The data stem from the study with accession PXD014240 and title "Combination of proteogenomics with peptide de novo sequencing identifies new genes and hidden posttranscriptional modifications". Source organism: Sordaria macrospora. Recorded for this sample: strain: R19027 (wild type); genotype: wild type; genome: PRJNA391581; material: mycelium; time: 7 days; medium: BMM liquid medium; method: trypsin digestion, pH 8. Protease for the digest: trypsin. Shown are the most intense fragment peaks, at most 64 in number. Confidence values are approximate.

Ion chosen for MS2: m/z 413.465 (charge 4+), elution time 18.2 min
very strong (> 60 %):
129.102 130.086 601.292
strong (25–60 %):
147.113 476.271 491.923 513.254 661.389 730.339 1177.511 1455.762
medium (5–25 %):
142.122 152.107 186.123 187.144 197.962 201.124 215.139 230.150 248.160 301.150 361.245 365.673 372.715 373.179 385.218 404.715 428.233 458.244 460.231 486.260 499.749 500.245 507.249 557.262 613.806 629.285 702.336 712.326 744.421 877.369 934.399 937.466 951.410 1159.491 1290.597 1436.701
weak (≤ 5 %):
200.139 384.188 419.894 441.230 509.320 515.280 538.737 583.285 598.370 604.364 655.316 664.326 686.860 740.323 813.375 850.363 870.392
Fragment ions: y1-H2O at 129.102; y1-NH3 at 130.086; y1 at 147.113; y6 at 661.389; y13(3+) at 513.254; y4 at 476.271; b11 at 1290.597; y2 at 248.160; y3 at 361.245; y12 at 1436.701; DRLD internal at 500.245; a2 at 187.144; b12(2+) at 702.336; y7-CH4SO at 744.421; y8-H2O(2+) at 460.231; b2 at 215.139; y2-H2O at 230.150; y7-CH4SO(2+) at 372.715; DRL internal at 385.218; y7(2+) at 404.715; y8 at 937.466; TDR internal at 373.179; b4 at 486.260; GKD internal at 301.150; y10(2+) at 583.285; y5 at 604.364; y11(3+) at 441.230
Leading candidate: LTDRLDEM(ox)GKDLTK - 0.98
Mods: oxidation on M8
Calculated monoisotopic mass: 1649.8294 Da
Matched intensity: 54%
Cleavages seen: 12 of 13
Protein match: Nucleoporin NSP1 (SMACR_00627, A0A8S8ZWC7)
Precursor neutral mass: 1649.831 Da